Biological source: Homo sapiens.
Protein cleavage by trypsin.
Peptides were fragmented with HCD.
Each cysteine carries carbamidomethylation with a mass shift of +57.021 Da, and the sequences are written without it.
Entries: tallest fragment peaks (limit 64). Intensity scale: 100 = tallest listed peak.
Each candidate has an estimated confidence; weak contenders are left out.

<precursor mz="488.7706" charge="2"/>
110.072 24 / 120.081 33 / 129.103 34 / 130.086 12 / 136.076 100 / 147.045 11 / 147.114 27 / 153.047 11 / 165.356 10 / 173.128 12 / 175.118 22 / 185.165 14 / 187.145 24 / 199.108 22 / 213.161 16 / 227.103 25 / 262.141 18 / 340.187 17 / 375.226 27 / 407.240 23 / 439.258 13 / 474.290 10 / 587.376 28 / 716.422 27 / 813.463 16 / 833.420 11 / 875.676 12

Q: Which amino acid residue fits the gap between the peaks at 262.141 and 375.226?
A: The gap is 113.085, which matches leucine or isoleucine (L/I), residue mass 113.084.

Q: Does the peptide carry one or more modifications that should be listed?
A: None to report.

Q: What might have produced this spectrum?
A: YPELVLDK - high

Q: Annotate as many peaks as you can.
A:
* 136.076 = immonium Y
* 129.103 = y1-H2O
* 587.376 = y5
* 375.226 = y3
* 716.422 = y6
* 147.114 = y1
* 227.103 = internal-PE
* 407.240 = y7++
* 199.108 = internal-PE-CO
* 262.141 = y2
* 340.187 = internal-PEL
* 213.161 = internal-LV
* 813.463 = y7
* 185.165 = internal-LV-CO
* 439.258 = internal-PELV
* 130.086 = y1-NH3
* 474.290 = y4

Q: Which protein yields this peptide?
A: Protocadherin beta-16 (PCDHB16, Q9NRJ7), residues 191 to 198; the same sequence is also encoded elsewhere (other genes: 8).

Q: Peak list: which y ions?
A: y1, y2, y3, y4, y5, y6 and y7.

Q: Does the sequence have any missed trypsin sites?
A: The peptide contains none.